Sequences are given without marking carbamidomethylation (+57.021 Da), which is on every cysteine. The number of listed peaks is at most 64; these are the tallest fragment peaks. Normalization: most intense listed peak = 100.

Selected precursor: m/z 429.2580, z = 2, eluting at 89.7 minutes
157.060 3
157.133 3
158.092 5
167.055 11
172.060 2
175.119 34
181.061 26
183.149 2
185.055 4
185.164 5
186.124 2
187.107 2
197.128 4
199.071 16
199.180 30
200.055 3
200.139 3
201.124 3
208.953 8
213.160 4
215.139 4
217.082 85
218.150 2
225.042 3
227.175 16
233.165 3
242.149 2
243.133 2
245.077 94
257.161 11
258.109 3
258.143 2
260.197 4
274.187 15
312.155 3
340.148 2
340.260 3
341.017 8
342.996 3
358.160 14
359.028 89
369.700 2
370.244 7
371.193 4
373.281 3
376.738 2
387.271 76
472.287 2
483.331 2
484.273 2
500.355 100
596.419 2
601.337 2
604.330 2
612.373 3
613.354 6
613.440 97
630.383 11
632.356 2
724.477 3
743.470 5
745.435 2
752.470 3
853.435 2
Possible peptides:
- DELILVR (confidence 0.99)
Molecular formula: C38H68N10O12; Error: -0.4 ppm; Matched intensity: 69%; Organism: Aquifex aeolicus; Order taken from the database: D1-E2
Assigned peaks:
157.060 3 ?
157.133 3 ?
158.092 5 y1-NH3
167.055 11 ?
172.060 2 ?
175.119 34 y1
181.061 26 ?
183.149 2 ?
185.055 4 ?
185.164 5 internal-LV-CO
186.124 2 ?
187.107 2 ?
197.128 4 ?
199.071 16 ?
199.180 30 internal-LI-CO
200.055 3 ?
200.139 3 ?
201.124 3 ?
208.953 8 ?
213.160 4 internal-LV
215.139 4 internal-EL-CO
217.082 85 a2
218.150 2 ?
225.042 3 ?
227.175 16 internal-LI
233.165 3 ?
242.149 2 ?
243.133 2 internal-EL
245.077 94 b2
257.161 11 y2-NH3
258.109 3 ?
258.143 2 ?
260.197 4 ?
274.187 15 y2
312.155 3 ?
340.148 2 b3-H2O
340.260 3 internal-LIL
341.017 8 ?
342.996 3 ?
358.160 14 b3
359.028 89 ?
369.700 2 ?
370.244 7 y3-NH3
371.193 4 ?
373.281 3 ?
376.738 2 ?
387.271 76 y3
472.287 2 ?
483.331 2 y4-NH3
484.273 2 ?
500.355 100 y4
596.419 2 ?
601.337 2 ?
604.330 2 ?
612.373 3 ?
613.354 6 ?
613.440 97 y5
630.383 11 ?
632.356 2 ?
724.477 3 y6-H2O
743.470 5 ?
745.435 2 ?
752.470 3 ?
853.435 2 ?

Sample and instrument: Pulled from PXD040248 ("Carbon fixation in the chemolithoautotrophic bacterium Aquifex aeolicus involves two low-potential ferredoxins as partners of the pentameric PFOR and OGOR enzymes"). Organism(s): Aquifex aeolicus. The sample: strain: VF5; material: cells; medium: SME mineral medium with thiosulfate under H2/CO2; time: late exponential phase; extract: total protein extract (5% SDS), S-Trap digestion. Cleavage enzyme: trypsin. Measured on Q Exactive (HCD).